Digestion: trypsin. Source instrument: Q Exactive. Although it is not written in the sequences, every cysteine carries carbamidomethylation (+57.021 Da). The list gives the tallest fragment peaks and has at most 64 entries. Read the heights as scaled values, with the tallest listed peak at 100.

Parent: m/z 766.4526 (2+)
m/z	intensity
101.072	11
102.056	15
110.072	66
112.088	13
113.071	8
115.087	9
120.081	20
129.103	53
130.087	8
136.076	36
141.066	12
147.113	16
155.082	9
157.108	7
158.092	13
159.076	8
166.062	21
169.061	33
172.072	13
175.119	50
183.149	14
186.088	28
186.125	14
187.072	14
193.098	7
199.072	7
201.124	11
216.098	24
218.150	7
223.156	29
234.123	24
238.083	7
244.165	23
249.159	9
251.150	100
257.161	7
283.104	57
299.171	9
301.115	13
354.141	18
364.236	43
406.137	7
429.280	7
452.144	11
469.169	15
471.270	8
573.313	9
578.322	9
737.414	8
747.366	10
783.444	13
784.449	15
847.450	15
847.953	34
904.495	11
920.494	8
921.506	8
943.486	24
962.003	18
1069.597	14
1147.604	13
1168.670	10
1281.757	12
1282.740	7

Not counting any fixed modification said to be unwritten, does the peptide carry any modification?
The answer is no.

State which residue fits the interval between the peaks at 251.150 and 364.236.
The observed gap, 113.086, agrees with the residue mass of leucine or isoleucine (L/I), 113.084.

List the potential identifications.
LHLVDLNGAVAGKPK (0.99)

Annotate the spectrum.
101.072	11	n/a
102.056	15	n/a
110.072	66	imm(H)
112.088	13	n/a
113.071	8	n/a
115.087	9	n/a
120.081	20	n/a
129.103	53	y1-H2O
130.087	8	y1-NH3
136.076	36	n/a
141.066	12	n/a
147.113	16	y1
155.082	9	n/a
157.108	7	n/a
158.092	13	n/a
159.076	8	n/a
166.062	21	n/a
169.061	33	n/a
172.072	13	n/a
175.119	50	n/a
183.149	14	n/a
186.088	28	n/a
186.125	14	n/a
187.072	14	n/a
193.098	7	n/a
199.072	7	n/a
201.124	11	n/a
216.098	24	n/a
218.150	7	n/a
223.156	29	a2
234.123	24	n/a
238.083	7	n/a
244.165	23	y2
249.159	9	n/a
251.150	100	b2
257.161	7	AGK internal
283.104	57	n/a
299.171	9	GAVA internal
301.115	13	n/a
354.141	18	n/a
364.236	43	b3
406.137	7	n/a
429.280	7	y4
452.144	11	n/a
469.169	15	n/a
471.270	8	n/a
573.313	9	n/a
578.322	9	b5
737.414	8	n/a
747.366	10	n/a
783.444	13	n/a
784.449	15	n/a
847.450	15	n/a
847.953	34	n/a
904.495	11	n/a
920.494	8	n/a
921.506	8	n/a
943.486	24	n/a
962.003	18	n/a
1069.597	14	y11
1147.604	13	n/a
1168.670	10	y12
1281.757	12	y13
1282.740	7	n/a

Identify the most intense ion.
The identity of the m/z 251.150 peak is b2: the first 2 residues (LH), charge 1+.

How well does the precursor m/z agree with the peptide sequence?
With a calculated m/z of 766.4514, the error comes to +1.6 ppm.

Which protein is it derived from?
1-(5-phosphoribosyl)-5-[(5-phosphoribosylamino)methylideneamino] imidazole-4-carboxamide isomerase (hisA, Q7WDY0), residues 47 to 61.